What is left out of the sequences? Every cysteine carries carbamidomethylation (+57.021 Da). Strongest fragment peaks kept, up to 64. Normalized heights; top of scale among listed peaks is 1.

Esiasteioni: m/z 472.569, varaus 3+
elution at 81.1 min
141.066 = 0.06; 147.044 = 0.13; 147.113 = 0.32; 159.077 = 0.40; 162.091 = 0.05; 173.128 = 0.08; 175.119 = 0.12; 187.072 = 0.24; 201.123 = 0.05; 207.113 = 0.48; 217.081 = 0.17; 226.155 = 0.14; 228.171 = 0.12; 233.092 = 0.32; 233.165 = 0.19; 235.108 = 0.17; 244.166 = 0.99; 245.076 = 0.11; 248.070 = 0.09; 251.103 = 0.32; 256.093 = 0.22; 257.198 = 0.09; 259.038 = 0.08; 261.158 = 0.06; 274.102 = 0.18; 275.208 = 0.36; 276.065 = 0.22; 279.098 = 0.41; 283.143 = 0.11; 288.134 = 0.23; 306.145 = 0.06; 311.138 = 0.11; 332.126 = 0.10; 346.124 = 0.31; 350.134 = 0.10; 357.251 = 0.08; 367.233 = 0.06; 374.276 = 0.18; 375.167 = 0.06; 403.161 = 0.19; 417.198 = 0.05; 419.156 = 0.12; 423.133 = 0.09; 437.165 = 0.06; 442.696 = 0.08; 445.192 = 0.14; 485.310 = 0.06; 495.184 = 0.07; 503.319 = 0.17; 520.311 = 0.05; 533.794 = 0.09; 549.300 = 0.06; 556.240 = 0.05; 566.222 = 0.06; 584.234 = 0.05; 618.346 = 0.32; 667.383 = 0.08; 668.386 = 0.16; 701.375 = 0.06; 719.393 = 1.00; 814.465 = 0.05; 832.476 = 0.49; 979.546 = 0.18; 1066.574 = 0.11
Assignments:
| m/z | ion |
|---|---|
| 147.113 | y1 |
| 275.208 | y2 |
| 374.276 | y3 |
| 503.319 | y4 |
| 618.346 | y5 |
| 719.393 | y6 |
| 832.476 | y7 |
| 979.546 | y8 |
| 1066.574 | y9 |
| 533.794 | y9++ |
| 279.098 | b2 |
| 350.134 | b3 |
| 437.165 | b4 |
| 584.234 | b5 |
| 257.198 | y2-H2O |
| 357.251 | y3-NH3 |
| 485.310 | y4-H2O |
| 814.465 | y7-H2O |
| 332.126 | b3-H2O |
| 419.156 | b4-H2O |
| 566.222 | b5-H2O |
| 251.103 | a2 |
| 556.240 | a5 |
| 141.066 | int. AS-H2O |
| 159.077 | int. AS |
| 187.072 | int. DA |
| 207.113 | int. SF-CO |
| 217.081 | int. TD |
| 228.171 | int. VK |
| 233.165 | int. FI-CO |
| 235.108 | int. SF |
| 245.076 | int. DE |
| 256.093 | int. DAS-H2O |
| 261.158 | int. FI |
| 274.102 | int. DAS |
| 288.134 | int. ASF-H2O |
| 306.145 | int. ASF |
| 346.124 | int. TDE |
| 445.192 | int. TDEV |
ID: YDASFITDEVKK
Est. probability: 90%
Alternative assignments: none close
PTMs: none; Formula: C64H98N14O22; Calculated mass: 1414.6980 Da; Explained intensity: 69%; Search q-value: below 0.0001; Taxon: Rattus norvegicus; Observed mass: 1414.685 Da; Order taken from the database: Y1-D2

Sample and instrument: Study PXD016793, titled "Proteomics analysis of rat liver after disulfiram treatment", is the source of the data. The sample was taken from Rattus norvegicus. Sample details: strain: Sprague-Dawley; material: liver; treatment: disulfiram; dose: 100 mg/kg body weight; medium: standard diet; time: 12 weeks. Proteins were proteolysed with trypsin. For these measurements the instrument was Q Exactive and fragmentation was done by HCD.